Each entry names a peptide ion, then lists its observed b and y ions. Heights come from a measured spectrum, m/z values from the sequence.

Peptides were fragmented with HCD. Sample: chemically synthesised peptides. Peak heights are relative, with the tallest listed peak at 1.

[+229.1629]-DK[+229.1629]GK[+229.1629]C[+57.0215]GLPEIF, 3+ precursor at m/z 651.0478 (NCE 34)
BEGIN PEAKS
893.5286;0.11 [b10++]
836.9866;1.00 [b9++]
803.9732;0.11 [y10++]
723.9389;0.90 [b7++]
667.3969;0.42 [b6++]
638.8862;0.05 [b5++]
505.2657;0.32 [y4+]
351.7312;0.11 [b2++]
345.1971;0.26 [b1+]
279.1703;0.37 [y2+]
166.0863;0.53 [y1+]
END PEAKS

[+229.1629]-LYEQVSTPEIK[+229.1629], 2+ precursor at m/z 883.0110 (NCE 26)
BEGIN PEAKS
1422.7678;0.35 [y10+]
1389.7463;0.23 [b10+]
1276.6622;0.28 [b9+]
1259.7045;0.22 [y9+]
1130.6619;0.29 [y8+]
1050.5669;0.57 [b7+]
1002.6033;0.27 [y7+]
949.5192;0.29 [b6+]
903.5349;0.82 [y6+]
862.4872;0.71 [b5+]
816.5028;0.24 [y5+]
763.4188;0.45 [b4+]
715.4551;1.00 [y4+]
635.3602;0.42 [b3+]
506.3176;0.30 [b2+]
489.3598;0.42 [y2+]
376.2757;0.53 [y1+]
343.2543;0.42 [b1+]
END PEAKS

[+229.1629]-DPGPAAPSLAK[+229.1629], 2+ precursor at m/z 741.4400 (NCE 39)
BEGIN PEAKS
1137.6830;0.34 [y10+]
1106.6044;0.03 [b10+]
1040.6301;0.06 [y9+]
1035.5673;0.03 [b9+]
983.6087;0.12 [y8+]
922.4832;0.03 [b8+]
886.5559;0.04 [y7+]
815.5188;0.16 [y6+]
744.4817;0.80 [y5+]
738.3984;0.24 [b6+]
667.3613;0.18 [b5+]
647.4290;0.07 [y4+]
596.3242;0.02 [b4+]
569.3451;0.06 [y10++]
560.3969;0.10 [y3+]
499.2714;0.12 [b3+]
492.3080;0.02 [y8++]
447.3128;0.19 [y2+]
442.2499;0.05 [b2+]
376.2757;0.26 [y1+]
372.7445;0.04 [y5++]
345.1971;1.00 [b1+]
END PEAKS

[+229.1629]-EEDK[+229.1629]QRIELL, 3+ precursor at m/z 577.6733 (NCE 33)
BEGIN PEAKS
603.2823;0.50 [b3+]
564.8687;1.00 [y7++]
480.7737;0.33 [b4++]
132.1019;0.17 [y1+]
END PEAKS